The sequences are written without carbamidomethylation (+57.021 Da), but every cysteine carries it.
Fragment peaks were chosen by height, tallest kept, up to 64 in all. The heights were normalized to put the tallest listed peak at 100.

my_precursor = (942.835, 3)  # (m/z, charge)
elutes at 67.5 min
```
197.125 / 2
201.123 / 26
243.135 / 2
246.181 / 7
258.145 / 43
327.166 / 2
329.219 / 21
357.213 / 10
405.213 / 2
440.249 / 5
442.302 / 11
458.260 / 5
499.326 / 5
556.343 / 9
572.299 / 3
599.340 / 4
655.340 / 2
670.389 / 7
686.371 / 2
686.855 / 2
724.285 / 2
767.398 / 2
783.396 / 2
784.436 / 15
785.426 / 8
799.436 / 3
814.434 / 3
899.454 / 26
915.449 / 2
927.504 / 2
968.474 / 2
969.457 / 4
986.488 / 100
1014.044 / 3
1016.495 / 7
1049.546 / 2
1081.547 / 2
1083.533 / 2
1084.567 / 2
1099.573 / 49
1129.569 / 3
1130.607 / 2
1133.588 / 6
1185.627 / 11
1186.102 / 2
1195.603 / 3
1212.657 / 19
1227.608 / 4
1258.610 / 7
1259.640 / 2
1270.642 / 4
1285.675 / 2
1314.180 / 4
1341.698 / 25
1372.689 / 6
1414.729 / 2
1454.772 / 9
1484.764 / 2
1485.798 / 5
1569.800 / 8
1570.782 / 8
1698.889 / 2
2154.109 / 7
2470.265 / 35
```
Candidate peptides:
1. SLGVTSQGAGASLKDIEILSDNNGGPVVK (almost certain, 99%)
Modifications: none; Molecular formula: C120H204N34O44; Calculated monoisotopic mass: 2825.4771 Da; Share of listed intensity explained: 82%; Bond coverage: 20 of 28; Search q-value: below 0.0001; From protein: Fatty acid synthase subunit alpha (SMACR_00841, A0A8S8ZM27); Neutral mass: 2825.483 Da
Ion assignments: y2 246.18, y4 442.30, y5 499.33, y6 556.34, y7 670.39, y8 784.44, y9 899.45, y10 986.49, y11 1099.57, y12 1212.66, y13 1341.70, y14 1454.77, y15 1569.80, y22 2154.11, y25 2470.27, b2 201.12, b3 258.15, b4 357.21, b5 458.26, b12 1016.50, b13 1129.57, b15 1372.69, b15++ 686.86, b16 1485.80, y8-NH3 767.40, y10-H2O 968.47, y10-NH3 969.46, y11-H2O 1081.55, b5-H2O 440.25, b7-H2O 655.34, b9-H2O 783.40, a4 329.22, int. IE 243.14

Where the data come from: The analysed material came from Sordaria macrospora. Conditions of this sample: strain: R19027 (wild type); genotype: wild type; genome: PRJNA391581; material: mycelium; time: 7 days; medium: BMM liquid medium; method: trypsin digestion, pH 8. Cleaved with trypsin.